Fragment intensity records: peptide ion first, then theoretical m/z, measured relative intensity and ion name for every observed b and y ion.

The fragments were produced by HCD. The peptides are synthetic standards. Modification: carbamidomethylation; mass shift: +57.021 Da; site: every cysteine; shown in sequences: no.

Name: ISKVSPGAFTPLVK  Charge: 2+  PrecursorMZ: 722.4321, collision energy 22
• 147.113 → 900 = y1
• 246.181 → 217 = y2
• 329.218 → 2061 = b3
• 428.287 → 6333 = b4
• 456.318 → 1578 = y4
• 515.319 → 5449 = b5
• 557.366 → 316 = y5
• 622.374 → 3789 = y12 2+
• 649.379 → 612 = b13 2+
• 665.890 → 2939 = y13 2+
• 704.434 → 298 = y6
• 740.430 → 338 = b8
• 832.493 → 606 = y8
• 929.545 → 9468 = y9
• 988.546 → 703 = b10
• 1016.578 → 10000 = y10
• 1115.646 → 3738 = y11
• 1297.751 → 225 = b13

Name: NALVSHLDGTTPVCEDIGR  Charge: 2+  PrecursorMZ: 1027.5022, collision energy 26
• 186.087 → 1099 = b2
• 232.140 → 1083 = y2
• 299.171 → 4700 = b3
• 345.224 → 5303 = y3
• 398.240 → 1633 = b4
• 622.331 → 2433 = b6
• 735.415 → 4199 = b7
• 785.370 → 5381 = y14 2+
• 828.886 → 10000 = y15 2+
• 850.442 → 5703 = b8
• 878.420 → 5317 = y16 2+
• 907.463 → 1735 = b9
• 934.962 → 3953 = y17 2+
• 945.446 → 6973 = y8
• 1046.494 → 4160 = y9
• 1109.559 → 1539 = b11
• 1204.563 → 8384 = y11
• 1319.590 → 8628 = y12
• 1432.674 → 6304 = y13
• 1569.733 → 4028 = y14
• 1709.780 → 1439 = b16

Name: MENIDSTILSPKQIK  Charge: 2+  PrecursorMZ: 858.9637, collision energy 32
• 147.113 → 1530 = y1
• 260.197 → 1070 = y2
• 261.090 → 6494 = b2
• 375.133 → 10000 = b3
• 388.255 → 950 = y3
• 488.217 → 1605 = b4
• 516.350 → 690 = y4
• 603.244 → 1843 = b5
• 613.403 → 8223 = y5
• 615.359 → 356 = y11 2+
• 671.901 → 422 = y12 2+
• 690.276 → 443 = b6
• 700.435 → 6670 = y6
• 728.922 → 1582 = y13 2+
• 791.324 → 307 = b7
• 793.443 → 688 = y14 2+
• 813.519 → 6123 = y7
• 926.603 → 3096 = y8
• 1027.651 → 2476 = y9
• 1114.683 → 4199 = y10
• 1229.710 → 8896 = y11
• 1342.794 → 1489 = y12
• 1456.837 → 927 = y13
• 1570.815 → 317 = b14

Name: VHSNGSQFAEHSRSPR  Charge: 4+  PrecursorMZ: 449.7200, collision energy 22
• 237.135 → 446 = b2
• 291.635 → 468 = b6 2+
• 313.830 → 364 = y8 3+
• 362.853 → 1142 = y9 3+
• 370.202 → 384 = y6 2+
• 405.539 → 334 = y10 3+
• 434.723 → 1495 = y7 2+
• 438.210 → 355 = b4
• 470.241 → 5249 = y8 2+
• 495.231 → 1498 = b5
• 520.582 → 799 = y14 3+
• 543.776 → 10000 = y9 2+
• 582.263 → 1125 = b6
• 607.805 → 2371 = y10 2+
• 710.322 → 1361 = b7

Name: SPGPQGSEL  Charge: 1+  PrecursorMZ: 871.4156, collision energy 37
• 185.092 → 6553 = b2
• 242.114 → 6641 = b3
• 261.145 → 581 = y2
• 339.166 → 1246 = b4
• 467.225 → 2397 = b5
• 524.246 → 2939 = b6
• 533.257 → 1449 = y5
• 611.278 → 884 = b7
• 630.309 → 10000 = y6
• 687.331 → 2505 = y7
• 740.321 → 906 = b8
• 784.384 → 6289 = y8

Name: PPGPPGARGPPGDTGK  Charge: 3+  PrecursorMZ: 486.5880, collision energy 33
• 147.113 → 2971 = y1
• 195.113 → 1018 = b2
• 204.134 → 1470 = y2
• 252.134 → 1085 = b3
• 305.182 → 2961 = y3
• 336.172 → 1049 = y7 2+
• 349.187 → 693 = b4
• 420.209 → 479 = y4
• 442.733 → 653 = y9 2+
• 442.741 → 653 = b10 2+
• 478.251 → 1400 = y10 2+
• 519.778 → 533 = b12 2+
• 555.289 → 2424 = y12 2+
• 574.283 → 1285 = y6
• 574.298 → 1285 = b7
• 577.291 → 4648 = b13 2+
• 603.815 → 4077 = y13 2+
• 627.815 → 1098 = b14 2+
• 632.326 → 4167 = y14 2+
• 656.326 → 1329 = b15 2+
• 671.336 → 1295 = y7
• 680.852 → 10000 = y15 2+
• 1109.570 → 615 = y12

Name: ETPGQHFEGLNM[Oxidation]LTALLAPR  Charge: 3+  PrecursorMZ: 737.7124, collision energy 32
• 172.108 → 118 = y3 2+
• 175.119 → 696 = y1
• 231.098 → 1002 = b2
• 272.172 → 2030 = y2
• 285.192 → 100 = y5 2+
• 343.209 → 3259 = y3
• 456.293 → 4514 = y4
• 501.294 → 105 = y9 2+
• 569.377 → 4580 = y5
• 605.778 → 600 = b11 2+
• 640.414 → 6646 = y6
• 650.289 → 290 = b6
• 679.296 → 1080 = b12 2+
• 741.462 → 10000 = y7
• 786.362 → 108 = b14 2+
• 797.358 → 341 = b7
• 821.880 → 150 = b15 2+
• 849.953 → 151 = y15 2+
• 854.546 → 3440 = y8
• 926.400 → 318 = b8
• 942.493 → 117 = y17 2+
• 991.020 → 1163 = y18 2+
• 1001.581 → 416 = y9
• 1041.544 → 186 = y19 2+
• 1096.506 → 673 = b10
• 1115.624 → 229 = y10
• 1210.549 → 469 = b11
• 1285.730 → 104 = y12
• 1357.584 → 228 = b12
• 1561.841 → 102 = y14